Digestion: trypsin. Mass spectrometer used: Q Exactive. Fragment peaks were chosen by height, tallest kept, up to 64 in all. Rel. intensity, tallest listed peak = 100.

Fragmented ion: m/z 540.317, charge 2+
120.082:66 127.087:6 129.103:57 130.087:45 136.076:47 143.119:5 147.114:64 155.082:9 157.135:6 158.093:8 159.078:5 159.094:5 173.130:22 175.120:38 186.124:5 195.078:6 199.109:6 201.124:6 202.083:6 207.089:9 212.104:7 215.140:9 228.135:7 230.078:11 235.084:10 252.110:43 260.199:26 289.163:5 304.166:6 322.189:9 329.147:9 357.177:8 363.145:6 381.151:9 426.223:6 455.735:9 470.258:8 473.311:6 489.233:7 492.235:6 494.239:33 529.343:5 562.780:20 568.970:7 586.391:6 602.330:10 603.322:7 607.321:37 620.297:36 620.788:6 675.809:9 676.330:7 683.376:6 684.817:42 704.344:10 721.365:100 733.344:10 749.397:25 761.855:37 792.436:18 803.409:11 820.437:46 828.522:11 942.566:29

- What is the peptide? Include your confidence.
  HNELLNVIK
Match confidence: 99%
Lower-ranked matches: none

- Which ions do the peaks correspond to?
  y1-H2O	129.103
y1-NH3	130.087
y1	147.114
internal LN	228.135
b2-NH3	235.084
b2	252.110
y2	260.199
b5^2+	304.166
internal NEL	357.177
b3-H2O	363.145
b3	381.151
y4	473.311
b4	494.239
y5	586.391
b5	607.321
b6-NH3	704.344
b6	721.365
a7	792.436
b7-NH3	803.409
b7	820.437
y7	828.522
y8	942.566

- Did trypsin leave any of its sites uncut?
  No, none.

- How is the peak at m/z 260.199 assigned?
  Ion y2 is the peak at m/z 260.199: the last 2 residues (IK), charge 1+.

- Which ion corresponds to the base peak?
  Assignment for m/z 721.365: b6, i.e. the first 6 residues (HNELLN), charge 1+.